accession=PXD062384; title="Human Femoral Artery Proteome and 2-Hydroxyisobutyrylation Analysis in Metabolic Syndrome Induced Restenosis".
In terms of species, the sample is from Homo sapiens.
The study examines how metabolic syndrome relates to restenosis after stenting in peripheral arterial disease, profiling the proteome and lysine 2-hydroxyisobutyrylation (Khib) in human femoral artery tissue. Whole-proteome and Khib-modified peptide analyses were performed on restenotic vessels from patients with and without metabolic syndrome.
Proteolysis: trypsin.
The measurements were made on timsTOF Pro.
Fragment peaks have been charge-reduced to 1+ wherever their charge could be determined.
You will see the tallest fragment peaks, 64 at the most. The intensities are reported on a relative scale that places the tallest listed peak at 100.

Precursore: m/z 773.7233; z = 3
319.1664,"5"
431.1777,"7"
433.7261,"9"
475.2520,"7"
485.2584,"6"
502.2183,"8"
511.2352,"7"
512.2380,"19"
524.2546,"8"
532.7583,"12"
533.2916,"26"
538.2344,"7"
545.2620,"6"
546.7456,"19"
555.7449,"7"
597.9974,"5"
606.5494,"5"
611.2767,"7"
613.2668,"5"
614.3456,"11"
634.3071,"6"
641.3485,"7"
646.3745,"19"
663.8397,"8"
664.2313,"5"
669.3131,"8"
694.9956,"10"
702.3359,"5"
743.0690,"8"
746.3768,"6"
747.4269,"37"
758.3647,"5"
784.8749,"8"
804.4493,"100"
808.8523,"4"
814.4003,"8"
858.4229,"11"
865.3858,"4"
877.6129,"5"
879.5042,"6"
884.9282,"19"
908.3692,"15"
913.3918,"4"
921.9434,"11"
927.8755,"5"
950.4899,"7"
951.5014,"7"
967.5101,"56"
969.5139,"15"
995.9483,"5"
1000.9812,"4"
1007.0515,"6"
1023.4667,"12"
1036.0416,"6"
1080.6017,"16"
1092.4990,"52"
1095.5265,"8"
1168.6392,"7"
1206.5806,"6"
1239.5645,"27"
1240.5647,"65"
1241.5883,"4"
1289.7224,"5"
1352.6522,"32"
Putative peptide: INHPDSEDLAFLYGTILTDGK
Match confidence: secure
Modified residues: none
Molecular formula: C104H159N25O35
Monoisotopic mass: 2318.1430 Da
Mass error: +2.2 ppm
Matched intensity: 57%
Bonds covered: 11 of 20
Protein: Trans-3-hydroxy-L-proline dehydratase (L3HYPDH, Q96EM0)
Location: 229-249
Species: Homo sapiens
Observed mass: 2318.148 Da
Residues the ladder does not order: I1-D8, D19-K21
Identified fragments:
319.1664,"5" y(3)
431.1777,"7" n/a
433.7261,"9" n/a
475.2520,"7" y(9)-18(2+)
485.2584,"6" n/a
502.2183,"8" b(9)-18(2+)
511.2352,"7" b(9)(2+)
512.2380,"19" n/a
524.2546,"8" n/a
532.7583,"12" n/a
533.2916,"26" y(5)
538.2344,"7" b(10)-17(2+)
545.2620,"6" n/a
546.7456,"19" b(10)(2+)
555.7449,"7" n/a
597.9974,"5" n/a
606.5494,"5" n/a
611.2767,"7" b(11)-18(2+)
613.2668,"5" n/a
614.3456,"11" y(11)(2+)
634.3071,"6" n/a
641.3485,"7" y(12)-17(2+)
646.3745,"19" y(6)
663.8397,"8" n/a
664.2313,"5" n/a
669.3131,"8" n/a
694.9956,"10" n/a
702.3359,"5" n/a
743.0690,"8" n/a
746.3768,"6" n/a
747.4269,"37" y(7)
758.3647,"5" b(13)(2+)
784.8749,"8" n/a
804.4493,"100" y(8)
808.8523,"4" n/a
814.4003,"8" n/a
858.4229,"11" n/a
865.3858,"4" n/a
877.6129,"5" n/a
879.5042,"6" n/a
884.9282,"19" b(16)-18(2+)
908.3692,"15" b(8)
913.3918,"4" n/a
921.9434,"11" n/a
927.8755,"5" n/a
950.4899,"7" b(17)(2+)
951.5014,"7" n/a
967.5101,"56" y(9)
969.5139,"15" n/a
995.9483,"5" n/a
1000.9812,"4" n/a
1007.0515,"6" n/a
1023.4667,"12" n/a
1036.0416,"6" n/a
1080.6017,"16" y(10)
1092.4990,"52" b(10)
1095.5265,"8" n/a
1168.6392,"7" n/a
1206.5806,"6" n/a
1239.5645,"27" b(11)
1240.5647,"65" n/a
1241.5883,"4" n/a
1289.7224,"5" n/a
1352.6522,"32" b(12)